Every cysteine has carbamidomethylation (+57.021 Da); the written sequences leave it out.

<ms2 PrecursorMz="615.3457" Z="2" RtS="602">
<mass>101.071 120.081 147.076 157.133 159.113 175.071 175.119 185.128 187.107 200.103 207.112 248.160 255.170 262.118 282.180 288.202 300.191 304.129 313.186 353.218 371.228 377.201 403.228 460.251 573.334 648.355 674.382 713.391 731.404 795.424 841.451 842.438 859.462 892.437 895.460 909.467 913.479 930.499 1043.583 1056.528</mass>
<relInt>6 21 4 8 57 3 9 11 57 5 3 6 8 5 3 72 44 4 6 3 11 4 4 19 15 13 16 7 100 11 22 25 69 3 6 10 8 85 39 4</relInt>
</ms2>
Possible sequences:
  SVLAQGTLGDLR, almost certain, 99%
Mods: none
Theoretical neutral mass: 1228.6776 Da
Share of listed intensity explained: 87%
Order not fixed by the main ion series: S1-V2
Assignments:
175.12,y1 +R
288.20,y2 +L
403.23,y3 +D
460.25,y4 +G
573.33,y5 +L
674.38,y6 +T
731.40,y7 +G
859.46,y8 +Q
930.50,y9 +A
1043.58,y10 +L
187.11,b2 +SV
300.19,b3 +L
371.23,b4 +A
713.39,y7-H2O
841.45,y8-H2O
842.44,y8-NH3
913.48,y9-NH3
282.18,b3-H2O
353.22,b4-H2O
159.11,a2
157.13,internal LA-CO
185.13,internal LA
200.10,internal AQ
313.19,internal LAQ
101.07,imm. Q

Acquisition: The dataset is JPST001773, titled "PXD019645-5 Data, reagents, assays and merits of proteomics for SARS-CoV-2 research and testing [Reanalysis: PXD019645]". Proteolytic enzyme: trypsin. Note that the instrument was Orbitrap Fusion Lumos.